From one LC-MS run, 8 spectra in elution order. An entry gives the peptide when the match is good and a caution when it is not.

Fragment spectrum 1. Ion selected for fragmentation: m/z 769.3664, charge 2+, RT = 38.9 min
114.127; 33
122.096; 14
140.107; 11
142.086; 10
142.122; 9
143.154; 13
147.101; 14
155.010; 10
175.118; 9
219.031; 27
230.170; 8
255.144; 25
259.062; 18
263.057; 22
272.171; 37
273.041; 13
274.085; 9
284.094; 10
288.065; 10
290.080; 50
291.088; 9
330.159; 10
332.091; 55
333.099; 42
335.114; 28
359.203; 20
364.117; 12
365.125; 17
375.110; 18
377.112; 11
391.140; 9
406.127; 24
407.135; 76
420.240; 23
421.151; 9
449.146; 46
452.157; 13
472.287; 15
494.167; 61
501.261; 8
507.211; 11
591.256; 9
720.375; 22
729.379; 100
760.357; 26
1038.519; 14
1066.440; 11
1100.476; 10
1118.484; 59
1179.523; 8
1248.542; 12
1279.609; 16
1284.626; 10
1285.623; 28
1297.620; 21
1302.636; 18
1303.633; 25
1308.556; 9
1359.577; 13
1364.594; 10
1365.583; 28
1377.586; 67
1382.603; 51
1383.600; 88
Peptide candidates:
1) [+304.2071]-DSTY[+79.9663]SQLSPR, confident, 99%
Chemical formula: C56[13C]7H102N15[15N]2O25P; Protein's organism: Homo sapiens
Identified fragments: 175.12 -> y1, 255.14 -> y2-NH3, 272.17 -> y2, 359.20 -> y3, 420.24 -> b1, 472.29 -> y4, 720.38 -> parent-H3PO4++, 760.36 -> parent-H2O++, 1066.44 -> b6, 1100.48 -> y9-H2O, 1118.48 -> y9, 1179.52 -> b7, 1248.54 -> b8-H2O

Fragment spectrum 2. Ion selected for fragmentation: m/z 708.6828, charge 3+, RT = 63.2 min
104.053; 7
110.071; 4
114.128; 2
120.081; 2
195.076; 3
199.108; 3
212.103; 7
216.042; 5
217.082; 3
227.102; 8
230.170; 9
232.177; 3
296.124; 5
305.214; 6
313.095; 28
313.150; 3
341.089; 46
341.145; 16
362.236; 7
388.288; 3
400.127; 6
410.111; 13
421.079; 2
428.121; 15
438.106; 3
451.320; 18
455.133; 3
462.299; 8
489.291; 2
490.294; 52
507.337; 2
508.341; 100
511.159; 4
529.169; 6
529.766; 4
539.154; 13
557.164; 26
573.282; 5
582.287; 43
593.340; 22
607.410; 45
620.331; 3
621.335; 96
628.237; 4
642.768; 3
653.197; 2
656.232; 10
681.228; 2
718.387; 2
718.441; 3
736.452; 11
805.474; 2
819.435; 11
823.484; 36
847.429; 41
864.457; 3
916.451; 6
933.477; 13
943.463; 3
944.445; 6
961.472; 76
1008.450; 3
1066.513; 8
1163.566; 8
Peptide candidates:
1) [+304.2071]-GQMPENPY[+79.9663]SEVGK[+304.2071], confident, 99%
Chemical formula: C77[13C]14H145N18[15N]4O31PS; Protein's organism: Homo sapiens
Identified fragments: 104.05 -> immonium M, 199.11 -> internal-PE-CO, 212.10 -> internal-NP, 216.04 -> immonium Y(ph), 217.08 -> internal-SE, 227.10 -> internal-PE, 305.21 -> tag ion, 313.10 -> internal-PY[+79.9663]-CO, 341.09 -> internal-PY[+79.9663], 341.15 -> internal-PEN, 362.24 -> b1, 410.11 -> internal-PY[+79.9663]S-H2O, 428.12 -> internal-PY[+79.9663]S, 451.32 -> y1, 455.13 -> internal-NPY[+79.9663], 462.30 -> a2, 490.29 -> b2, 508.34 -> y2, 557.16 -> internal-PY[+79.9663]SE, 573.28 -> y7-H2O++, 582.29 -> y7++, 593.34 -> a3, 607.41 -> y3, 621.34 -> b3, 656.23 -> internal-PY[+79.9663]SEV, 681.23 -> internal-PENPY[+79.9663], 718.39 -> b4, 718.44 -> y4-H2O, 736.45 -> y4, 805.47 -> y5-H2O, 819.44 -> a5, 823.48 -> y5, 847.43 -> b5, 933.48 -> a6, 943.46 -> b6-H2O, 944.45 -> b6-NH3, 961.47 -> b6, 1066.51 -> y6, 1163.57 -> y7

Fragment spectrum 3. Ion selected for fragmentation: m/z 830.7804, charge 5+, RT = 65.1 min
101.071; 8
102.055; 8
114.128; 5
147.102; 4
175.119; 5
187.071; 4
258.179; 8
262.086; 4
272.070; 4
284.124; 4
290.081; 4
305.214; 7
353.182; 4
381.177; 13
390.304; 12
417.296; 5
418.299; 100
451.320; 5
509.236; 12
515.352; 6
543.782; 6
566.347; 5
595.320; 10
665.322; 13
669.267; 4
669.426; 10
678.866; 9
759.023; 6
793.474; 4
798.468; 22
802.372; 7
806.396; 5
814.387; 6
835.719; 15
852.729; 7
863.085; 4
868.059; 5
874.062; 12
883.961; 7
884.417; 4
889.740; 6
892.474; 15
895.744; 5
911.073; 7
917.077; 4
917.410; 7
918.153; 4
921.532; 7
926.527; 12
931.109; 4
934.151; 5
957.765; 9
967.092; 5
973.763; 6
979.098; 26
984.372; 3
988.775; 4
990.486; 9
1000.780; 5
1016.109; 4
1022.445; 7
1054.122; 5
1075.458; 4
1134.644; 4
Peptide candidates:
1) [+304.2071]-LPPGEQC[+57.0215]EGEEDTEY[+79.9663]M[+15.9949]TPSSRPLRPLDTSQSSR, tentative, 60%
2) [+304.2071]-LPPGEQC[+57.0215]EGEEDTEYM[+15.9949]T[+79.9663]PSSRPLRPLDTSQSSR, doubtful, 25%
3) [+304.2071]-LPPGEQC[+57.0215]EGEEDT[+79.9663]EYM[+15.9949]TPSSRPLRPLDTSQSSR, doubtful, 5%
Too few site-determining ions to place the modification firmly.
Protein's organism: Homo sapiens
Identified fragments, taking the likeliest candidate: 101.07 -> immonium Q, 102.06 -> immonium E, 175.12 -> y1, 187.07 -> internal-GE, 262.09 -> internal-C[+57.0215]E-CO, 272.07 -> internal-C[+57.0215]E-H2O, 284.12 -> internal-PGE, 290.08 -> internal-C[+57.0215]E, 305.21 -> tag ion, 381.18 -> internal-PPGE, 390.30 -> a1, 418.30 -> b1, 509.24 -> internal-PPGEQ, 515.35 -> b2, 595.32 -> y16+++, 665.32 -> y6, 669.27 -> internal-PPGEQC[+57.0215], 669.43 -> b4, 678.87 -> y12++, 759.02 -> y19+++, 798.47 -> b5, 835.72 -> y21+++, 874.06 -> y22+++, 883.96 -> y16-NH3++, 892.47 -> y16++, 917.08 -> y23+++, 917.41 -> y23+++ iso1, 926.53 -> b6, 979.10 -> y25+++, 990.49 -> y9, 1075.46 -> y27+++

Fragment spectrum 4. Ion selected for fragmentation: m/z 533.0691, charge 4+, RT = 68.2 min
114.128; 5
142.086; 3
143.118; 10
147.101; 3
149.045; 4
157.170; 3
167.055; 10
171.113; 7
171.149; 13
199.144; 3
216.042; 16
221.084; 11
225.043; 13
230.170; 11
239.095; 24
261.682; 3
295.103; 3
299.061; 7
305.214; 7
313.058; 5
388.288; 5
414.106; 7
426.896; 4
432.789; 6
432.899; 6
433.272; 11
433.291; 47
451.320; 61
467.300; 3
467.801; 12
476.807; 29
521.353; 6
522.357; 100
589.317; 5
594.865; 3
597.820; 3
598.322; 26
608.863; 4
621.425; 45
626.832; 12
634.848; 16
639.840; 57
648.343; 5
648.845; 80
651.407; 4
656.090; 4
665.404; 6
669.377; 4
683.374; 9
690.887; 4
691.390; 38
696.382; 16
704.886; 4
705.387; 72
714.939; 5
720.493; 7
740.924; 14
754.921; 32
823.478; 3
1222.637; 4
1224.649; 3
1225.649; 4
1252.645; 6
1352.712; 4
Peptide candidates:
1) [+304.2071]-QK[+304.2071]SY[+79.9663]TLVVAK[+304.2071], confident, 99%
Chemical formula: C76[13C]21H165N16[15N]6O27P; Protein's organism: Homo sapiens
Identified fragments: 143.12 -> internal-VA-CO, 171.11 -> internal-VA, 171.15 -> internal-VV-CO, 199.14 -> internal-VV, 216.04 -> immonium Y(ph), 261.68 -> y2++, 305.21 -> tag ion, 433.27 -> b1, 433.29 -> b2++, 451.32 -> y1, 467.80 -> b3-H2O++, 476.81 -> b3++, 522.36 -> y2, 589.32 -> b4-H2O++, 598.32 -> b4++, 621.43 -> y3, 639.84 -> b5-H2O++, 648.85 -> b5++, 696.38 -> b6-H2O++, 705.39 -> b6++, 720.49 -> y4, 754.92 -> b7++

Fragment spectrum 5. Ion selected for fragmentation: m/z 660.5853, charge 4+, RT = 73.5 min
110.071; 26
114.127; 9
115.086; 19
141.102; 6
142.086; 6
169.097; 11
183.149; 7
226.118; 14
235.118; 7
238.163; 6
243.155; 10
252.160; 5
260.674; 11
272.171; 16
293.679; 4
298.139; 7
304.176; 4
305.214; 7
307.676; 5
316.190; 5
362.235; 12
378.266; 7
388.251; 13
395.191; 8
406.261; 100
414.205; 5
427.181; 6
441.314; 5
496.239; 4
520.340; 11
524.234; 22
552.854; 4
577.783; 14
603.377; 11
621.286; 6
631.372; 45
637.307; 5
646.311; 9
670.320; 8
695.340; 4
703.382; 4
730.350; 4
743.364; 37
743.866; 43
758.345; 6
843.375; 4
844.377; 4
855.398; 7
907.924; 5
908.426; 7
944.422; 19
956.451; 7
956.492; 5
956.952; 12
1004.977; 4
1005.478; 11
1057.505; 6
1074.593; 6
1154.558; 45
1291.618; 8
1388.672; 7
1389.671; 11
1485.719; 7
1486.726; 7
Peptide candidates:
1) [+304.2071]-TPQPPAEEPPHPLTY[+79.9663]SQLPR, confident, 99%
Chemical formula: C110[13C]7H181N28[15N]2O37P; Protein's organism: Homo sapiens
Identified fragments: 110.07 -> immonium H, 141.10 -> internal-PA-CO, 169.10 -> internal-PA, 226.12 -> internal-PQ, 235.12 -> internal-PH, 272.17 -> y2, 298.14 -> internal-PAE, 305.21 -> tag ion, 378.27 -> a1, 395.19 -> internal-PPAE, 406.26 -> b1, 427.18 -> internal-PAEE, 524.23 -> internal-PPAEE, 577.78 -> y9++, 603.38 -> a3, 621.29 -> internal-PPAEEP, 631.37 -> b3, 637.31 -> y10-H2O++, 646.31 -> y10++, 670.32 -> y17+++, 743.36 -> y12++, 743.87 -> y12++ iso1, 843.38 -> y6, 844.38 -> y6 iso1, 907.92 -> y15++, 908.43 -> y15++ iso1, 944.42 -> y7, 956.45 -> y16++, 956.95 -> y16++ iso1, 1004.98 -> y17++, 1057.51 -> y8, 1154.56 -> y9, 1291.62 -> y10, 1388.67 -> y11, 1389.67 -> y11 iso1, 1485.72 -> y12, 1486.73 -> y12 iso1

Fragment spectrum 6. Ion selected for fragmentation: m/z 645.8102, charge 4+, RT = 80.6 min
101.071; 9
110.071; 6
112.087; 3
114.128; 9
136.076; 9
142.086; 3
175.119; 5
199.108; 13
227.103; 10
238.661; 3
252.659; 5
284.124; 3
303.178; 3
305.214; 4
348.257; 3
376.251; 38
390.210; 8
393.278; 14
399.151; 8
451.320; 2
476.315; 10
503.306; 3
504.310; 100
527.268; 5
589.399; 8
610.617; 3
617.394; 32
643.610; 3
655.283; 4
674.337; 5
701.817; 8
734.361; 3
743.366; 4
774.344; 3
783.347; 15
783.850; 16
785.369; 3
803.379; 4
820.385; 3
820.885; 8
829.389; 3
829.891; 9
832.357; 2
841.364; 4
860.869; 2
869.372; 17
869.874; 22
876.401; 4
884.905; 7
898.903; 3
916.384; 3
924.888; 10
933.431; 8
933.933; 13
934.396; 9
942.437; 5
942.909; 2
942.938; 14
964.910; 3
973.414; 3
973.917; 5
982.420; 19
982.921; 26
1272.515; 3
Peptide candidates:
1) [+304.2071]-AQIPEGDYLS[+79.9663]YREFHSAGR, fairly confident, 90%
2) [+304.2071]-AQIPEGDYLSY[+79.9663]REFHSAGR, doubtful, 10%
Too few site-determining ions to place the modification firmly.
Chemical formula: C105[13C]7H168N29[15N]2O37P; Protein's organism: Homo sapiens
Identified fragments, taking the likeliest candidate: 101.07 -> immonium Q, 110.07 -> immonium H, 112.09 -> immonium R-NH3, 136.08 -> immonium Y, 175.12 -> y1, 199.11 -> internal-PE-CO, 227.10 -> internal-PE, 284.12 -> internal-PEG, 303.18 -> y3, 305.21 -> tag ion, 348.26 -> a1, 376.25 -> b1, 390.21 -> y4, 399.15 -> internal-PEGD, 476.32 -> a2, 504.31 -> b2, 527.27 -> y5, 589.40 -> a3, 617.39 -> b3, 655.28 -> y16+++, 674.34 -> y6, 701.82 -> y11++, 734.36 -> y12-H3PO4++, 774.34 -> y12-H2O++, 783.35 -> y12++, 783.85 -> y12++ iso1, 785.37 -> y7-H2O, 803.38 -> y7, 820.39 -> y14-H3PO4++, 869.37 -> y14++, 869.87 -> y14++ iso1, 884.91 -> y15-H3PO4++, 924.89 -> y15-H2O++, 933.43 -> y16-H3PO4++, 933.93 -> y16-H3PO4++ iso1, 973.41 -> y16-H2O++, 973.92 -> y16-H2O++ iso1, 982.42 -> y16++, 982.92 -> y16++ iso1, 1272.52 -> y10-NH3

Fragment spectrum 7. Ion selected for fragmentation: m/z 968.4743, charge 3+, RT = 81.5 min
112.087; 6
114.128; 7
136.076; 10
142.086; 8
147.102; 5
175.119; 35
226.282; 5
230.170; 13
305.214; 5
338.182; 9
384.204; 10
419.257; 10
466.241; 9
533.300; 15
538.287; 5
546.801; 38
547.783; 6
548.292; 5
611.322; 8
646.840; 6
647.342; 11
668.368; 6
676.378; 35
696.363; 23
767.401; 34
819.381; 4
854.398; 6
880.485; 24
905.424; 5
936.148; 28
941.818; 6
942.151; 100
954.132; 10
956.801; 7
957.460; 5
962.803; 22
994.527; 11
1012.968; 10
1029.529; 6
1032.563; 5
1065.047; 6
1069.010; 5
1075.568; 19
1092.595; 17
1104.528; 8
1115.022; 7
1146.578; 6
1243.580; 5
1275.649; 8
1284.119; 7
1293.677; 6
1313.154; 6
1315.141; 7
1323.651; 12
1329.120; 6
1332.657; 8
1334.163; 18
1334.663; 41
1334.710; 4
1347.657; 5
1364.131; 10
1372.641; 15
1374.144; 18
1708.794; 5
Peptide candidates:
1) [+304.2071]-NNYALNTTATY[+79.9663]AEPYRPIQYR, fairly confident, 90%
2) [+304.2071]-NNYALNTTAT[+79.9663]YAEPYRPIQYR, doubtful, 5%
Too few site-determining ions to place the modification firmly.
Chemical formula: C121[13C]7H193N32[15N]2O41P; Protein's organism: Homo sapiens
Identified fragments, taking the likeliest candidate: 112.09 -> immonium R-NH3, 136.08 -> immonium Y, 175.12 -> y1, 305.21 -> tag ion, 338.18 -> y2, 419.26 -> b1, 466.24 -> y3, 533.30 -> b2, 538.29 -> y8-NH3++, 546.80 -> y8++, 611.32 -> y9++, 646.84 -> y10++, 668.37 -> a3, 676.38 -> y5, 696.36 -> b3, 767.40 -> b4, 854.40 -> y13++, 880.49 -> b5, 962.80 -> parent-NH3+++, 994.53 -> b6, 1069.01 -> y17++, 1075.57 -> y8-NH3, 1092.60 -> y8, 1104.53 -> y18++, 1275.65 -> y10-NH3

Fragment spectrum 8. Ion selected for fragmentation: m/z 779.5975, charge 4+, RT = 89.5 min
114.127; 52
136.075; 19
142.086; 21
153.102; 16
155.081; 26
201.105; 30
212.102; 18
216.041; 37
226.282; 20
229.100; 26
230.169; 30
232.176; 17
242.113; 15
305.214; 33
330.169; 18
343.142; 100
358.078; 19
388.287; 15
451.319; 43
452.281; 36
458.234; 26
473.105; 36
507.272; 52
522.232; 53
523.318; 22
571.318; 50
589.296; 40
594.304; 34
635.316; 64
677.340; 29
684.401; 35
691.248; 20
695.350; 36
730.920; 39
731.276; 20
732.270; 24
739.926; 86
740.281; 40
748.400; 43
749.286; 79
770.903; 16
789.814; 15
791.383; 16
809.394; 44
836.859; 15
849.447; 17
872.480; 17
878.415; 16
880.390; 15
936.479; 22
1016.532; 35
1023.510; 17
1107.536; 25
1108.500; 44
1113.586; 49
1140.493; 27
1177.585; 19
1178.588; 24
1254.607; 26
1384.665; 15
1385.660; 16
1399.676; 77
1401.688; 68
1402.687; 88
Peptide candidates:
1) [+304.2071]-SDSTNSEDNY[+79.9663]VPMNPGSSTLLAM[+15.9949]ER, confident, 98%
Chemical formula: C118[13C]7H201N32[15N]2O52PS2; Protein's organism: Homo sapiens
Identified fragments: 136.08 -> immonium Y, 216.04 -> immonium Y(ph), 242.11 -> internal-PGS, 305.21 -> tag ion, 343.14 -> internal-PMN, 458.23 -> y4-CH4SO, 473.11 -> internal-DNY[+79.9663], 507.27 -> b2, 522.23 -> y4, 571.32 -> y5-CH4SO, 589.30 -> y11++, 594.30 -> b3, 635.32 -> y5, 677.34 -> b4-H2O, 684.40 -> y6-CH4SO, 695.35 -> b4, 748.40 -> y6, 791.38 -> b5-H2O, 809.39 -> b5, 849.45 -> y7, 872.48 -> y8-CH4SO, 878.42 -> b6-H2O, 936.48 -> y8, 1016.53 -> y10-CH4SO, 1023.51 -> y9, 1113.59 -> y11-CH4SO, 1140.49 -> b8, 1177.59 -> y11, 1178.59 -> y11 iso1

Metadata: The sample analysed here came from Homo sapiens. Experimental condition: material: cultured cancer cells; medium: RPMI-1640 with 10% FBS; extract: phosphotyrosine peptide immunoprecipitation then Fe-NTA enrichment. The proteins underwent trypsin digestion. Data were collected with HCD fragmentation on Orbitrap Exploris 480.